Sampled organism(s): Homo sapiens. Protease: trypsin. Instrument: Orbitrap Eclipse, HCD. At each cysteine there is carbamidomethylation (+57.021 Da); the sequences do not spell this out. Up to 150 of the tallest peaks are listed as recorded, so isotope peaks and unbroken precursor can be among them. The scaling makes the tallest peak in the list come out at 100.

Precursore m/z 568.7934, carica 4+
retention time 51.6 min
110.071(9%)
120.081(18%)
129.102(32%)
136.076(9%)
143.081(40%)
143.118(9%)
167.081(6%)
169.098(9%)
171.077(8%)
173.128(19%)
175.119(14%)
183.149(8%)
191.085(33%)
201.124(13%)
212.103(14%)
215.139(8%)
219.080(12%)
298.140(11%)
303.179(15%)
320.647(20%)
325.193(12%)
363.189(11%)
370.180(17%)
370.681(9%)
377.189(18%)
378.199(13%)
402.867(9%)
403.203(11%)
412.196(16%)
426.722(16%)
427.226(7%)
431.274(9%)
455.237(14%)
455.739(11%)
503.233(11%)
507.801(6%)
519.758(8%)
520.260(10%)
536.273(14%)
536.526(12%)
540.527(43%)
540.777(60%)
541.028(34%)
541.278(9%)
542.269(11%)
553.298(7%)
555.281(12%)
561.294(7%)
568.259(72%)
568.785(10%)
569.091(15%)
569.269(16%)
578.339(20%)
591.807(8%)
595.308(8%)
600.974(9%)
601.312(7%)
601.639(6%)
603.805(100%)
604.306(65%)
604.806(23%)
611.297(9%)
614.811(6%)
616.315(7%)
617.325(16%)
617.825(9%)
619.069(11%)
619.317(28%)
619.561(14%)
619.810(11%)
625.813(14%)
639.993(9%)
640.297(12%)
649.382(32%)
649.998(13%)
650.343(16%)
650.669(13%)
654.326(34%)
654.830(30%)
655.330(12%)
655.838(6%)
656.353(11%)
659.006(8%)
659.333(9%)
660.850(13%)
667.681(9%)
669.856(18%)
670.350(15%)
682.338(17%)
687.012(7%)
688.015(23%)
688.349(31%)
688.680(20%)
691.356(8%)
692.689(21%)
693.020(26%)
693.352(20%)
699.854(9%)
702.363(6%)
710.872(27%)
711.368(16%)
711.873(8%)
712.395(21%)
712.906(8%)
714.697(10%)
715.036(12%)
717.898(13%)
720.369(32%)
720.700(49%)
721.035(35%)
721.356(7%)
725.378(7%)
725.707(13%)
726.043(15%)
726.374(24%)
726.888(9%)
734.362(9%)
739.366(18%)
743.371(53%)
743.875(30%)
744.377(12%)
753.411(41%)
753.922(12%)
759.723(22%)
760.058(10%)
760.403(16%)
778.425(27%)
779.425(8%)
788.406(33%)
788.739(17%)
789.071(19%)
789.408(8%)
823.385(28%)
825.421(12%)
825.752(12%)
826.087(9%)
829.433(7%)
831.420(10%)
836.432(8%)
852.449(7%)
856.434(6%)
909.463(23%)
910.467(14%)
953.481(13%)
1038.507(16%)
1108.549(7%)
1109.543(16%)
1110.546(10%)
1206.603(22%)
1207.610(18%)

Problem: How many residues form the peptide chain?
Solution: The peptide is 20 residues long.

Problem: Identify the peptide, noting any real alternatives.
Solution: LPNFGSHVLTPAEMEAFKQR - firm

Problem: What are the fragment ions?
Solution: 603.805 is y10^2; 604.306 is y10^2 isotope; 540.777 is y19^4 isotope; 720.700 is y19^3 isotope; 540.527 is y19^4; 721.035 is y19^3 2nd isotope; 541.028 is y19^4 2nd isotope; 654.326 is y11^2; 720.369 is y19^3; 649.382 is y5; 688.349 is y18^3 isotope; 654.830 is y11^2 isotope; 710.872 is y12^2; 778.425 is y6; 604.806 is y10^2 2nd isotope; 909.463 is y7; 688.015 is y18^3; 1206.603 is y10; 578.339 is y4; 688.680 is y18^3 2nd isotope; 1207.610 is y10 isotope; 739.366 is b14-NH3^2; 377.189 is b7^2; 120.081 is imm. F; 1038.507 is y8; 426.722 is b8^2; 1109.543 is y9; 760.403 is y13^2; 711.368 is y12^2 isotope; 303.179 is y2; 175.119 is y1; 455.237 is y7^2; 910.467 is y7 isotope; 649.998 is y17^3; 325.193 is b3; 655.330 is y11^2 2nd isotope; 555.281 is y9^2; 298.140 is internal-PAE; 403.203 is y10^3 isotope; 455.739 is y7^2 isotope; 1110.546 is y9 isotope; 520.260 is y8^2 isotope; 600.974 is y16^3; 431.274 is y3; 402.867 is y10^3; 110.071 is imm. H; 541.278 is y19^4 3rd isotope; 183.149 is a2; 519.758 is y8^2; 779.425 is y6 isotope; 711.873 is y12^2 2nd isotope; 601.312 is y16^3 isotope; 852.449 is b8; 616.315 is b6; 427.226 is b8^2 isotope; 702.363 is y12-NH3^2; 655.838 is y11^2 3rd isotope